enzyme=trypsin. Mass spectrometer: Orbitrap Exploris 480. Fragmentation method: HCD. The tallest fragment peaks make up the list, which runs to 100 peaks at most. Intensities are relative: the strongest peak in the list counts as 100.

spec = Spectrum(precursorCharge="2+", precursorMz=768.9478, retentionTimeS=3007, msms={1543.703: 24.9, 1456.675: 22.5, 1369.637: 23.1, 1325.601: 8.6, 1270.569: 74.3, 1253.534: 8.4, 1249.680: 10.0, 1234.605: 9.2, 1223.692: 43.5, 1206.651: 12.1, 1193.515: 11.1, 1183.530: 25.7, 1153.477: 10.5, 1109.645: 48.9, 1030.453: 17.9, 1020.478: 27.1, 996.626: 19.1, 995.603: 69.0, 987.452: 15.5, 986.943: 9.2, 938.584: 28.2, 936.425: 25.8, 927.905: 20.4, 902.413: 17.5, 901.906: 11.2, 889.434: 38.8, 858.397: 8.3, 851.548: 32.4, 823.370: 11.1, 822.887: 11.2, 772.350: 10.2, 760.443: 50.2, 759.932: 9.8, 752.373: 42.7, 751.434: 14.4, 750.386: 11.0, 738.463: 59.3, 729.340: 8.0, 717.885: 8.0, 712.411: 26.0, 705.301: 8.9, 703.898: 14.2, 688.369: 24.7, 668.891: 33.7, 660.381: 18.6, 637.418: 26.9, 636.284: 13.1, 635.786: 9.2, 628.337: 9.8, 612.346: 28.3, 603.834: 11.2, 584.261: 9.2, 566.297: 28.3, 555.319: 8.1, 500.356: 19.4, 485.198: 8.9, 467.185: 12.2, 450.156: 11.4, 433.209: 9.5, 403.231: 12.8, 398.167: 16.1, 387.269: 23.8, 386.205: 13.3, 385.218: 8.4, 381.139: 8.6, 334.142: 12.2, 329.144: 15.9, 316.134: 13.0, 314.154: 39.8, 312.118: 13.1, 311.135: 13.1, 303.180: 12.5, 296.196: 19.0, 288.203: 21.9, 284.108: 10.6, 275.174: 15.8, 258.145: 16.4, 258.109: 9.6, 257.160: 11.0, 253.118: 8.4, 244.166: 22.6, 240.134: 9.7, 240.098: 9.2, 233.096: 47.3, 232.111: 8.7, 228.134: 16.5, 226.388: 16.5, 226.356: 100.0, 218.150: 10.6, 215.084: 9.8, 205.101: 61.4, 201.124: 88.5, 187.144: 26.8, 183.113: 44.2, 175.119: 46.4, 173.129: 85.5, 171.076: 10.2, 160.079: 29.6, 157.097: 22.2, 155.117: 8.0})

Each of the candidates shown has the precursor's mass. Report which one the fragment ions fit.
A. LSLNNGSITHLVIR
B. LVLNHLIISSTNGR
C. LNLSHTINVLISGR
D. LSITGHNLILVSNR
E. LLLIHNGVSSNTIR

Answer: A
How many b and y ions does each candidate match? 17 for A, 2 for B, 5 for C, 6 for D and 4 for E.

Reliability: confident, 99%
Annotation: a2 at 173.129 | y1 at 175.119 | b2-18 at 183.113 | b2 at 201.124 | int. GSI-18 at 240.134 | int. GSI at 258.145 | y2 at 288.203 | b3-18 at 296.196 | y3 at 387.269 | y4 at 500.356 | y10(2+) at 555.319 | y11-17(2+) at 603.834 | y11(2+) at 612.346 | y5 at 637.418 | y12-17(2+) at 660.381 | y12(2+) at 668.891 | y13-17(2+) at 703.898 | y13(2+) at 712.411 | y6 at 738.463 | prec-18(2+) at 759.932 | prec-17(2+) at 760.443 | y7 at 851.548 | y8 at 938.584 | y9 at 995.603 | y10 at 1109.645 | y11-17 at 1206.651 | y11 at 1223.692 | b12 at 1249.680